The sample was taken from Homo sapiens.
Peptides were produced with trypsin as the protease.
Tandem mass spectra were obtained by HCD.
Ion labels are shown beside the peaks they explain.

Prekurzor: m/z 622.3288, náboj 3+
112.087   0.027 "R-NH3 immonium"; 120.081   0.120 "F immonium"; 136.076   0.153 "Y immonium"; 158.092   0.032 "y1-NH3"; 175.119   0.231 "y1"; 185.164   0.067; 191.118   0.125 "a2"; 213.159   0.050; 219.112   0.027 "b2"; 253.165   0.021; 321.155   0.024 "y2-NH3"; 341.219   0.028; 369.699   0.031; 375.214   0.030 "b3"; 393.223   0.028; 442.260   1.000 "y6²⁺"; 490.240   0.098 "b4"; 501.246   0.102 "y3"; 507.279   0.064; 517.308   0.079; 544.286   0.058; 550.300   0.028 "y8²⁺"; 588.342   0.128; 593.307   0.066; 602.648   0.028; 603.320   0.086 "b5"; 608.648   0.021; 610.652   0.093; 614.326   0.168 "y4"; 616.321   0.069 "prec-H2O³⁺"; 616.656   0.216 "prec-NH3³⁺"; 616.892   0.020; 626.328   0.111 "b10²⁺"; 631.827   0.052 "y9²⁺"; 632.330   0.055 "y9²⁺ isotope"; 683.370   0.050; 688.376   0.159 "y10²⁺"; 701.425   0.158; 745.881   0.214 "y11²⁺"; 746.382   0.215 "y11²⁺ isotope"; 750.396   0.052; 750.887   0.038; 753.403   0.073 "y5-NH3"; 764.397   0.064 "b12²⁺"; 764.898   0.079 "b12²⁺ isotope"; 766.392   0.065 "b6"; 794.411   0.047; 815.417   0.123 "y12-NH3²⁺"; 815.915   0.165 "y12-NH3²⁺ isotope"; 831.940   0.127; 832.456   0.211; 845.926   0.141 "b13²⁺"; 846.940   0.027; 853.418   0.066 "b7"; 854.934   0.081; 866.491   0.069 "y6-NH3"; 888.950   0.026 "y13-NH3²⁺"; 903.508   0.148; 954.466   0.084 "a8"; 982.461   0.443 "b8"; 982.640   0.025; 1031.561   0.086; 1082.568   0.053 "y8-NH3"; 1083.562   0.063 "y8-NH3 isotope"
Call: AFRDLYSELRLYYR
Estimated probability: 0.99
Alternative assignments: none
Precursor mass error: +0.8 ppm
Protein match: Glypican-1 (GPC1, P35052)
Position in protein: 140-153
Residues whose order the peaks leave open: A1-F2, L9-R10
Looks chimeric with: VLQAMLATQLR/2 at m/z 622.36, with b2 213.159, b3 341.219, y4 517.308, y5 588.342, y6 701.425, y8 903.508, y9 1031.561